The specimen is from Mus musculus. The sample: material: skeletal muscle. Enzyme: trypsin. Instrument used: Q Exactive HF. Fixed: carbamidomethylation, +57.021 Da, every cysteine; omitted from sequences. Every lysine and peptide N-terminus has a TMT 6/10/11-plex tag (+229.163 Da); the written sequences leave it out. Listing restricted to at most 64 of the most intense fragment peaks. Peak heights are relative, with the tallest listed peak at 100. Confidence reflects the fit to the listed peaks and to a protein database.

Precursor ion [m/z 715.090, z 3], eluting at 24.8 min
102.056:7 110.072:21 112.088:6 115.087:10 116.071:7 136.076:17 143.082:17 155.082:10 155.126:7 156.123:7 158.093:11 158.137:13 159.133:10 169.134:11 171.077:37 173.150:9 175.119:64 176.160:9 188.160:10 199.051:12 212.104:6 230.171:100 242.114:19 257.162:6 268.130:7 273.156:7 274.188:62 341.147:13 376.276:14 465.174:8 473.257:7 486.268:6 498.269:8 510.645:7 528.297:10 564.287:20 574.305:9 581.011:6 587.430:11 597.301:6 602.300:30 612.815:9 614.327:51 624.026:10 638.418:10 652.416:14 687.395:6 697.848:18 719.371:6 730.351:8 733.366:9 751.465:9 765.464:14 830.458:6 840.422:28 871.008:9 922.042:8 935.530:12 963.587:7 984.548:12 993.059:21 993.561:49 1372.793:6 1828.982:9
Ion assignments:
m/z 102.056: E immonium
m/z 112.088: R-NH3 immonium
m/z 158.093: y(1)-NH3
m/z 175.119: y(1)
m/z 230.171: whole tag
m/z 257.162: y(2)-NH3
m/z 274.188: y(2)
m/z 341.147: int. EPN
m/z 587.430: b(1)
m/z 597.301: y(5)-NH3
m/z 614.327: y(5)
m/z 652.416: b(5)²⁺
m/z 765.464: b(7)²⁺
m/z 840.422: y(7)
m/z 871.008: b(9)²⁺
m/z 935.530: b(10)²⁺
Peptide call: KEETKPEPNEVR, 90%
Modified residues: only the fixed ones | Chemical formula: C85[13C]12H162N21[15N]3O29 | Intensity explained: 42% | Backbone bonds with an ion: 6 of 11 | Source protein: Smoothelin-like protein 1 (Smtnl1, Q99LM3) | Taxon: Mus musculus | Measured neutral mass: 2142.248 Da | Order taken from the database: E2-K5, P6-E7, P8-N9